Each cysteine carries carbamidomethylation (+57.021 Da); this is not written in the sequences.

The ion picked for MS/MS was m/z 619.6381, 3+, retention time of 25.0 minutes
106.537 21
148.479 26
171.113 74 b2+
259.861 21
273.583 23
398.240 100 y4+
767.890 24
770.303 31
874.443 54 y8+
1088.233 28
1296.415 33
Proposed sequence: LGANQENQQPNHQPPGK
Estimated probability: 0.60
Precursor neutral mass: 1855.892 Da

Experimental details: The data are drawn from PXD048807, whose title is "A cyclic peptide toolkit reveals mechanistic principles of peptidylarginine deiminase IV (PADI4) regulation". Organism: Mus musculus. Sample details: strain: E14 mouse embryonic stem cells; material: cell lysate; genotype: stable expression of human PADI4; extract: cyclic peptide pull-down. Proteins were subjected to digestion with trypsin. The mass spectrometer used was Q Exactive, with HCD as the fragmentation method.